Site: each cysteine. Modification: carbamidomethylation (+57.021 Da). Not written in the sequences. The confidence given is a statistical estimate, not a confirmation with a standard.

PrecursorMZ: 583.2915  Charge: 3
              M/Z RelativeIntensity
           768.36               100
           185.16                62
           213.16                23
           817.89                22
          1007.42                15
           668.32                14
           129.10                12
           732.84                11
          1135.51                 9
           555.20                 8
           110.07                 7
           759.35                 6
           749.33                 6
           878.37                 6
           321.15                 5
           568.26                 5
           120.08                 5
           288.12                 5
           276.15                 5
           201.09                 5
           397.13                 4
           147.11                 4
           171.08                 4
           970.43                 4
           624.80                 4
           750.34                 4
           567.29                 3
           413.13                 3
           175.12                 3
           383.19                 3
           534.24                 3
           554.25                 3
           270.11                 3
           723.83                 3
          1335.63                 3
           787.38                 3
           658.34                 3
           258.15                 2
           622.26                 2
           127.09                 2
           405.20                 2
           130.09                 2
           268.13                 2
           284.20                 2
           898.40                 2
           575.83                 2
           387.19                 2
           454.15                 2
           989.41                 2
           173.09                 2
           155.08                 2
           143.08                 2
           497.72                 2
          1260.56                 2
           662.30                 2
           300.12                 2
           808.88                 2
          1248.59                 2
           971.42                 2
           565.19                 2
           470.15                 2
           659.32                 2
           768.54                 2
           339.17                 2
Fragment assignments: y1 +K 147.11 | y2 +E 276.15 | y3 +E 405.20 | y4 +E 534.24 | y5 +Q 662.30 | y6 +S 749.33 | y7 +E 878.37 | y8 +E 1007.42 | y9 +K 1135.51 | y9^2 568.26 | y10 +L 1248.59 | y10^2 624.80 | y11 +S 1335.63 | y11^2 668.32 | y12^2 +E 732.84 | y13^2 +A 768.36 | y14^2 +V 817.89 | b2 +LV 213.16 | b3 +A 284.20 | y1-H2O 129.10 | y1-NH3 130.09 | y2-H2O 258.15 | y3-H2O 387.19 | y8-H2O 989.41 | y11-H2O^2 659.32 | y12-H2O^2 723.83 | y13-H2O^2 759.35 | y14-H2O^2 808.88 | a2 185.16 | int. AE-CO 173.09 | int. AE 201.09 | int. AES-H2O 270.11 | int. AES 288.12
Top candidate: LVAESLKEESQEEEK
Posterior probability: 0.99
Other candidates: none
Modified residues: none
Formula: C73H122N18O31
Precursor mass error: +0.2 ppm
Intensity explained: 79%
Bond coverage: 14 of 14
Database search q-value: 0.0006
Protein: Anoctamin (Ano10, A0ABK0LE79)
Organism: Rattus norvegicus
Observed mass: 1746.853 Da
Residues the ladder does not order: none

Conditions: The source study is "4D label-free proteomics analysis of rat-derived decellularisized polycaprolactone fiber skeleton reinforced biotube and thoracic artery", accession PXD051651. Sample organism: Rattus norvegicus. Conditions of this sample: material: decellularized polycaprolactone fiber reinforced biotube. The sample was digested using trypsin. Precursors were fragmented using HCD; instrument: Orbitrap Fusion.